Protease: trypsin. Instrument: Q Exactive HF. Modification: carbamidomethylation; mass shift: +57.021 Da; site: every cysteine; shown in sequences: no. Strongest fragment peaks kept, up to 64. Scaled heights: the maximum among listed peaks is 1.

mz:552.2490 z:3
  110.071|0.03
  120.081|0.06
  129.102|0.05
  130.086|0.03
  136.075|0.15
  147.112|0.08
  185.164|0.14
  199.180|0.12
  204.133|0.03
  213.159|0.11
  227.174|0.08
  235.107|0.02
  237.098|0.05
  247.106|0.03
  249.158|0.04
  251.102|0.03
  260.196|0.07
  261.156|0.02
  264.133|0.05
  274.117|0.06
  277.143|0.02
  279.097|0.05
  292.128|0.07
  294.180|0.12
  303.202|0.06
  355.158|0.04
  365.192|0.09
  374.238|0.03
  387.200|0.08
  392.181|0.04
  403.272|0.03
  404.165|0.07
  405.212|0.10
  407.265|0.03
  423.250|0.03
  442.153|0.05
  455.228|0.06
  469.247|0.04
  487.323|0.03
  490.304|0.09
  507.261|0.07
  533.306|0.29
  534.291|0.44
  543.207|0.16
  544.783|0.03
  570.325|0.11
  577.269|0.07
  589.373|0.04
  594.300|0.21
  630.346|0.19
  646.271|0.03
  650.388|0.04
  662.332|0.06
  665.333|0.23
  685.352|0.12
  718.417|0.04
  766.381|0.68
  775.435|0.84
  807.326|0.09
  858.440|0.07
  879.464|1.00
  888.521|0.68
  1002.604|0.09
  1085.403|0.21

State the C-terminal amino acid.
It is lysine (K).

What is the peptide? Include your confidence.
[+42.0106]-GHKPDDDYDYLFK (near certain, 99%)

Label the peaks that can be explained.
1085.403  b9
543.207  b9^2+
136.075  imm. Y
685.352  y5
294.180  y2
570.325  y4
807.326  b7
365.192  b3
147.112  y1
577.269  b5
404.165  b7^2+
120.081  imm. F
237.098  b2
129.102  y1-18
407.265  y3
110.071  imm. H
130.086  y1-17
204.133  y3^2+

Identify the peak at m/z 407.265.
At m/z 407.265: y3, corresponding to the last 3 residues (LFK), charge 1+.

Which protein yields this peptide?
Uncharacterized protein (PPAR00522_LOCUS6464, A0A7S0YH17, Polytomella parva), residues 2 to 14.

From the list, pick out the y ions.
y1, y2, y3, y4 and y5.